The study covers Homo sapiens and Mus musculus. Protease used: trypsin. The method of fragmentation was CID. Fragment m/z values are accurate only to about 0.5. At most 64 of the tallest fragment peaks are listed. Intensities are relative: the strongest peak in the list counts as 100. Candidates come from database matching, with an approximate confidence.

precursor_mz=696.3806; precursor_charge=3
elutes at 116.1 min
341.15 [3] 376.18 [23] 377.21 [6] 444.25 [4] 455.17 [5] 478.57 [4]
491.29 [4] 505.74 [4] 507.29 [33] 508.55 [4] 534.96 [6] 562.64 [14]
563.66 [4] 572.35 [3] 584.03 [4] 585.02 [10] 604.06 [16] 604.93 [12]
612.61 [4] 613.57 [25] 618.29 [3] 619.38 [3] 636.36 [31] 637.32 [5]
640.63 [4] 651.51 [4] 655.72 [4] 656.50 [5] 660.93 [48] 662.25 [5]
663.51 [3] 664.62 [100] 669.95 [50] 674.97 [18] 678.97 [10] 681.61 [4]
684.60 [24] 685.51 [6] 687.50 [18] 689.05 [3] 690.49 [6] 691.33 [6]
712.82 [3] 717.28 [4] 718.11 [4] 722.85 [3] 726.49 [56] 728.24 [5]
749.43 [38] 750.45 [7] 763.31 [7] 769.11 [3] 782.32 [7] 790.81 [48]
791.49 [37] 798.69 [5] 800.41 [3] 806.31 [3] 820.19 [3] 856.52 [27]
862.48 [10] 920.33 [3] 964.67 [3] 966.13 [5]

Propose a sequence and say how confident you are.
(tmt)-ANHEIDTNTLLEMK(tmt) 99%

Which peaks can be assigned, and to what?
376.18 = y1; 507.29 = y2; 636.36 = y3; 749.43 = y4; 862.48 = y5; 505.74 = b7^2; 562.64 = b8^2; 613.57 = b9^2; 669.95 = b10^2; 726.49 = b11^2; 790.81 = b12^2; 856.52 = b13^2; 618.29 = y3-H2O; 660.93 = b10-H2O^2; 377.21 = y1 iso1; 637.32 = y3 iso1; 750.45 = y4 iso1

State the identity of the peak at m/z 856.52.
The m/z 856.52 peak is b13^2, meaning the first 13 residues (ANHEIDTNTLLEM), charge 2+.

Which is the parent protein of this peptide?
Double zinc ribbon and ankyrin repeat-containing protein 1 (Dzank1, Q8C008, Mus musculus), residues 22 to 35.

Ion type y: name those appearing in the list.
y1, y2, y3, y4 and y5.

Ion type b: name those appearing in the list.
b7, b8, b9, b10, b11, b12 and b13.